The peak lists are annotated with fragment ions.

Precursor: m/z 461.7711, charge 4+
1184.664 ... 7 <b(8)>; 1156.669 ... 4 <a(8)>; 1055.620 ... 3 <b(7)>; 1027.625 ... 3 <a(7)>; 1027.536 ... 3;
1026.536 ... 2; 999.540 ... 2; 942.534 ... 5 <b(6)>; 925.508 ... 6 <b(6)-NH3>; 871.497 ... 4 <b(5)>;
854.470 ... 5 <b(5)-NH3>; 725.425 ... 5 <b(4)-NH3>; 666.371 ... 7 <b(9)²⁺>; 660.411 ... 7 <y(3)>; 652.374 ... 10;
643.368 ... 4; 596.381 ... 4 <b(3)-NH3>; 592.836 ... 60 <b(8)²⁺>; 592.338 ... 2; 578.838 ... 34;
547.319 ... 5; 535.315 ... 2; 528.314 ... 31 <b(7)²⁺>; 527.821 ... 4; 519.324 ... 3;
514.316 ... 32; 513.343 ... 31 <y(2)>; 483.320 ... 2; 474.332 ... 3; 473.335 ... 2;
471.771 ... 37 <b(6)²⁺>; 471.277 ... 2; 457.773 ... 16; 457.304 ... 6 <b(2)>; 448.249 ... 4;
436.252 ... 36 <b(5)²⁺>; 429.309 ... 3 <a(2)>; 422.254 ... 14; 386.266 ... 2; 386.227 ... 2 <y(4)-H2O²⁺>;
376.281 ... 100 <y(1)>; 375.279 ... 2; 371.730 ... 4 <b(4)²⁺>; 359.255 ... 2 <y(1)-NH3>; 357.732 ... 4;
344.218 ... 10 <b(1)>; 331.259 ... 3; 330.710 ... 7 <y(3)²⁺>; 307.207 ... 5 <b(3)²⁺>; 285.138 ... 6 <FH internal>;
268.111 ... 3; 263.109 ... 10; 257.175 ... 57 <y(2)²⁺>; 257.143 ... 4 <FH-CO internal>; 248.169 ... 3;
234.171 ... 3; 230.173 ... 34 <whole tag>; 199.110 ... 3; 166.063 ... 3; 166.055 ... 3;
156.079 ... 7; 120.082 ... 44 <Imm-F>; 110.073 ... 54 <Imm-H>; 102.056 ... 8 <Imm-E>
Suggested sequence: [TMT6plex]-NLREEALEFHK[TMT6plex] [0.99]
Error: +10.6 ppm
Bond coverage: 10 of 10
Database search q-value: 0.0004
Observed mass: 1843.055 Da
Order taken from the database: none

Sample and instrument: The sample is from Desulfitobacterium hafniense DCB-2. Experimental condition: strain: DCB-2; material: cells; extract: OFF-Gel peptide fraction; fraction: 06. Proteolysis was carried out with trypsin. MS/MS on Orbitrap Fusion Lumos, fragmentation by HCD.